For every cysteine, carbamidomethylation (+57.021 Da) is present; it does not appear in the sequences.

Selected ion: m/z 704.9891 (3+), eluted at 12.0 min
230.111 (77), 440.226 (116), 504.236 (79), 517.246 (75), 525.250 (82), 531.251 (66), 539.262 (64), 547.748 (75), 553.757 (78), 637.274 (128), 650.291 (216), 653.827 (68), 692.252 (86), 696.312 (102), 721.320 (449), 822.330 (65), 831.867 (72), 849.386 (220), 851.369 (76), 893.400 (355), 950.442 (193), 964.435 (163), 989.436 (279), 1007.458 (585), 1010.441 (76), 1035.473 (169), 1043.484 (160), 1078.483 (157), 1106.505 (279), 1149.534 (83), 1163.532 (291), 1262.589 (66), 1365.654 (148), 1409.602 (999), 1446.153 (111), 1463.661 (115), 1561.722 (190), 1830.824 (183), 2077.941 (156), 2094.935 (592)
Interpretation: TYKDEAAGGAAAGTQAESMQR
Assignment confidence: fairly confident, 90%
Molecular formula: C85H137N27O34S | Calculated monoisotopic mass: 2111.9542 Da | Precursor error: -4.1 ppm | Matched intensity: 55% | Bonds covered: 9 of 20 | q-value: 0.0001 | Source protein: Tropomyosin (PDIGIT_LOCUS14794, A0A9W4USX4) | Residues: 66-86 | Species: Periconia digitata | Measured neutral mass: 2111.945 Da | Residues the ladder does not order: T1-E5, A6-G9, E17-R21
Ions assigned: 650.291 [y5]; 721.320 [y6]; 849.386 [y7]; 950.442 [y8]; 1007.458 [y9]; 504.236 [y9++]; 1078.483 [y10]; 1149.534 [y11]; 637.274 [b5]; 893.400 [b9]; 964.435 [b10]; 1035.473 [b11]; 1106.505 [b12]; 553.757 [b12++]; 1163.532 [b13]; 1463.661 [b16]; 989.436 [y9-H2O]; 1830.824 [y19-H2O]; 831.867 [b18-NH3++]; 230.111 [int TQ]

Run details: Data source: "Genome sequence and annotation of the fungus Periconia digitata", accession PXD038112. Species of origin: Periconia digitata. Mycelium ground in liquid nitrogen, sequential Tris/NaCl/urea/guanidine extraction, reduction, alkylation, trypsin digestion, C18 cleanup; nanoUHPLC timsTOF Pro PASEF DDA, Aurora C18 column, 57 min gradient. The sample: strain: Y3 (CNCM I-4278); material: mycelium. Digested with trypsin. Instrument | timsTOF Pro.